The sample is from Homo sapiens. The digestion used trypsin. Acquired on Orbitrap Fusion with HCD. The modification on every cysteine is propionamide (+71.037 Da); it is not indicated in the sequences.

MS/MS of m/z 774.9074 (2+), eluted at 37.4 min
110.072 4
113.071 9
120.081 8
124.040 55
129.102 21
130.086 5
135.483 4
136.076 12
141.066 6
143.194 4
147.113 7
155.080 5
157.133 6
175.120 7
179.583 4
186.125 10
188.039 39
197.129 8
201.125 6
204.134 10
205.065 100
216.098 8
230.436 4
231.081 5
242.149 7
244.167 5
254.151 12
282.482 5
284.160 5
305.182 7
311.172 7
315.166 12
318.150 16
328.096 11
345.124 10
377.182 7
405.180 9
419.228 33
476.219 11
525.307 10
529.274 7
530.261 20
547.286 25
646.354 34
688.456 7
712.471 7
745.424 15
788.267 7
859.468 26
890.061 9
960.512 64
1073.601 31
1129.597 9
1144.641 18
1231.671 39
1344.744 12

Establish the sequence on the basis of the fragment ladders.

The precursor at m/z 774.9074 with charge 2+ has a neutral mass of 1547.800 Da.

In the y series, reading runs from the C-terminus and begins at water plus a proton (19.018):
y1 147.113: +128.095 = K
y2 204.134: +57.021 = G
y3 305.182: +101.048 = T
y4 419.228: +114.046 = N
y5 547.286: +128.058 = Q
y6 646.354: +99.068 = V
y7 745.424: +99.070 = V
y8 859.468: +114.044 = N
y9 960.512: +101.044 = T
y10 1073.601: +113.089 = L/I
y11 1144.641: +71.040 = A
y12 1231.671: +87.030 = S
y13 1344.744: +113.073 = L/I
Remainder from the last y ion to MH+: 204.06 = a gap (could be G + M(+15.99), in either order)

b series from the N-terminal end, starting value H+ (1.007):
b2 205.065: +204.058 = a gap (could be G + M(+15.99), in either order)
b3 318.150: +113.085 = L/I
b4 405.180: +87.030 = S
b5 476.219: +71.039 = A

Putting the steps together: [204.058]LSALTNVVQNTGK. This is not a full sequence. Any L could be I.

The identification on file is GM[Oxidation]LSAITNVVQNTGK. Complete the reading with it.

204.058: GM[Oxidation], 204.057 by calculation
The whole peptide comes to 1547.798 Da, against 1547.800 measured.

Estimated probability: 0.99
Assignments: [(205.065, "b2"), (960.512, "y9"), (1231.671, "y12"), (646.354, "y6"), (419.228, "y4"), (1073.601, "y10"), (859.468, "y8"), (547.286, "y5"), (129.102, "y1-H2O"), (530.261, "y5-NH3"), (1144.641, "y11"), (318.150, "b3"), (745.424, "y7"), (254.151, "b3-CH4SO"), (1344.744, "y13"), (315.166, "internal TNV"), (476.219, "b5"), (204.134, "y2"), (186.125, "y2-H2O"), (525.307, "b6-CH4SO"), (405.180, "b4"), (216.098, "internal TN"), (305.182, "y3"), (529.274, "y5-H2O"), (147.113, "y1"), (141.066, "b2-CH4SO"), (201.125, "internal LS"), (130.086, "y1-NH3")]